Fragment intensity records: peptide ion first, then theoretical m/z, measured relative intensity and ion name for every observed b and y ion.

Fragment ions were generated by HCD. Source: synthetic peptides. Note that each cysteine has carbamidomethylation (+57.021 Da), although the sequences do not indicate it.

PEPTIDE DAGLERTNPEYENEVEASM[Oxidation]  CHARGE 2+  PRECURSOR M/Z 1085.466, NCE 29
166.053 (49%) "y1"
187.071 (3%) "b2"
244.093 (12%) "b3"
253.085 (100%) "y2"
324.122 (45%) "y3"
357.177 (5%) "b4"
453.165 (27%) "y4"
552.233 (14%) "y5"
623.789 (3%) "b11^2"
642.321 (7%) "b6"
688.310 (11%) "b12^2"
743.368 (8%) "b7"
745.331 (8%) "b13^2"
795.319 (5%) "y7"
809.853 (50%) "b14^2"
857.411 (67%) "b8"
859.387 (8%) "b15^2"
923.908 (10%) "b16^2"
959.427 (5%) "b17^2"
1002.943 (3%) "b18^2"
1083.506 (31%) "b10"
1087.425 (3%) "y9"
1246.570 (26%) "b11"
1313.520 (7%) "y11"
1375.612 (14%) "b12"
1618.698 (3%) "b14"

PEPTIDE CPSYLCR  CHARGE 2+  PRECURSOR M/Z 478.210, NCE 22
175.119 (10%) "y1"
258.091 (29%) "b2"
335.150 (34%) "y2"
345.123 (20%) "b3"
349.668 (7%) "y5^2"
398.195 (81%) "y6^2"
448.234 (60%) "y3"
508.186 (3%) "b4"
611.297 (30%) "y4"
621.270 (5%) "b5"
698.329 (100%) "y5"
795.382 (33%) "y6"

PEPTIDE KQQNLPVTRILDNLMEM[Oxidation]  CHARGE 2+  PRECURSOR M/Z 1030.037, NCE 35
166.053 (100%) "y1"
257.161 (28%) "b2"
295.096 (32%) "y2"
385.219 (23%) "b3"
426.136 (26%) "y3"
499.262 (8%) "b4"
612.346 (58%) "b5"
646.396 (9%) "b11^2"
703.909 (31%) "b12^2"
760.931 (56%) "b13^2"
808.468 (9%) "b7"
817.473 (44%) "b14^2"
882.993 (31%) "b15^2"
909.515 (22%) "b8"
947.514 (29%) "b16^2"
1065.616 (8%) "b9"
1291.784 (9%) "b11"
1406.811 (19%) "b12"
1447.728 (33%) "y12"

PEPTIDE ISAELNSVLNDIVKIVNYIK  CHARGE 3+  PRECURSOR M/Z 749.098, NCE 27
147.113 (11%) "y1"
201.123 (31%) "b2"
260.197 (5%) "y2"
401.203 (35%) "b4"
514.287 (4%) "b5"
537.303 (8%) "y4"
636.372 (10%) "y5"
659.890 (6%) "y11^2"
715.362 (5%) "b7"
716.432 (23%) "y12^2"
765.966 (22%) "y13^2"
809.482 (41%) "y14^2"
814.430 (4%) "b8"
866.504 (100%) "y15^2"
923.046 (60%) "y16^2"
987.567 (34%) "y17^2"
1023.086 (58%) "y18^2"
1066.602 (58%) "y19^2"
1204.730 (4%) "y10"
1318.773 (9%) "y11"
1431.857 (7%) "y12"

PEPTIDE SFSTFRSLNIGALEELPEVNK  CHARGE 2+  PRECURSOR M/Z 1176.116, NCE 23
261.156 (26%) "y2"
360.224 (15%) "y3"
586.320 (100%) "y5"
699.404 (30%) "y6"
826.918 (8%) "b15^2"
883.460 (10%) "b16^2"
957.489 (17%) "y8"
1046.042 (17%) "b19^2"
1153.600 (35%) "b10"
1198.631 (21%) "y11"
1281.659 (12%) "b12"
1311.715 (14%) "y12"
1394.743 (18%) "b13"
1523.785 (13%) "b14"
1652.828 (28%) "b15"
1765.912 (85%) "b16"

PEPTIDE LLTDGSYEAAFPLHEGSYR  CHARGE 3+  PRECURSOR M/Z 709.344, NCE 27
175.119 (2%) "y1"
227.175 (35%) "b2"
328.223 (5%) "b3"
338.182 (1%) "y2"
374.672 (3%) "y6^2"
431.214 (1%) "y7^2"
443.250 (2%) "b4"
479.741 (13%) "y8^2"
482.236 (5%) "y4"
500.271 (1%) "b5"
553.275 (8%) "y9^2"
588.793 (4%) "y10^2"
611.278 (6%) "y5"
624.312 (11%) "y11^2"
688.833 (11%) "y12^2"
748.337 (7%) "y6"
770.365 (15%) "y13^2"
813.881 (8%) "y14^2"
842.392 (30%) "y15^2"
861.421 (3%) "y7"
879.409 (1%) "b8"
899.905 (25%) "y16^2"
950.429 (100%) "y17^2"
950.447 (100%) "b9"
958.474 (42%) "y8"
976.457 (1%) "b18^2"
1006.971 (8%) "y18^2"
1021.484 (1%) "b10"
1105.542 (12%) "y9"
1168.552 (1%) "b11"
1176.580 (7%) "y10"
1247.617 (6%) "y11"
1376.659 (3%) "y12"
1539.723 (1%) "y13"

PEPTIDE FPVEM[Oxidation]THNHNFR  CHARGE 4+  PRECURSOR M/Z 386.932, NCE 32
175.119 (48%) "y1"
245.128 (6%) "b2"
275.469 (6%) "y6^3"
287.148 (15%) "y4^2"
322.187 (51%) "y2"
344.170 (14%) "y5^2"
401.177 (7%) "y9^3"
412.699 (62%) "y6^2"
436.230 (76%) "y3"
463.223 (41%) "y7^2"
536.741 (18%) "y8^2"
573.289 (82%) "y4"
601.262 (27%) "y9^2"
650.796 (15%) "y10^2"
687.332 (100%) "y5"
824.391 (41%) "y6"
925.439 (26%) "y7"

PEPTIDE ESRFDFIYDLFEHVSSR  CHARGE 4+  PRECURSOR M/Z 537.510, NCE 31
175.119 (3%) "y1"
262.151 (3%) "y2"
293.159 (13%) "y5^2"
349.183 (19%) "y3"
357.680 (6%) "y6^2"
391.677 (3%) "b6^2"
418.203 (5%) "y10^3"
431.214 (23%) "y7^2"
448.251 (18%) "y4"
487.756 (38%) "y8^2"
545.270 (56%) "y9^2"
585.310 (33%) "y5"
626.801 (100%) "y10^2"
635.278 (43%) "b5"
673.330 (2%) "y16^3"
683.344 (7%) "y11^2"
714.353 (32%) "y6"
782.347 (81%) "b6"
861.421 (28%) "y7"
895.431 (20%) "b7"
974.505 (8%) "y8"
1089.532 (7%) "y9"

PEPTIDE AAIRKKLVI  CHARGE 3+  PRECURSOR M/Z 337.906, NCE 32
132.102 (100%) "y1"
143.081 (37%) "b2"
231.170 (56%) "y2"
256.166 (4%) "b3"
334.732 (34%) "b6^2"
378.776 (19%) "y6^2"
435.318 (48%) "y7^2"
440.808 (38%) "b8^2"
470.837 (98%) "y8^2"
472.349 (3%) "y4"
540.362 (21%) "b5"
600.444 (5%) "y5"
668.457 (48%) "b6"
756.545 (14%) "y6"

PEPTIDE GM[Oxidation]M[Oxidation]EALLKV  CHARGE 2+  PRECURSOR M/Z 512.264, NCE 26
118.086 (7%) "y1"
205.064 (37%) "b2"
246.181 (100%) "y2"
352.100 (12%) "b3"
359.265 (32%) "y3"
410.236 (9%) "y7^2"
453.725 (10%) "b8^2"
472.349 (18%) "y4"
481.142 (10%) "b4"
483.754 (22%) "y8^2"
543.386 (20%) "y5"
552.179 (15%) "b5"
665.263 (44%) "b6"
672.429 (25%) "y6"
778.347 (72%) "b7"
819.464 (100%) "y7"
906.442 (3%) "b8"

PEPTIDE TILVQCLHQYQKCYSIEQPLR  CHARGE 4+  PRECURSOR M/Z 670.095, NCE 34
175.119 (90%) "y1"
215.139 (100%) "b2"
328.223 (14%) "b3"
385.256 (41%) "y3"
513.314 (28%) "y4"
583.287 (11%) "y9^2"
628.826 (13%) "b10^2"
642.357 (53%) "y5"
647.335 (28%) "y10^2"
755.441 (30%) "y6"
821.747 (17%) "y19^3"
842.473 (54%) "y7"
925.454 (43%) "y14^2"
1005.536 (51%) "y8"
1293.662 (17%) "y10"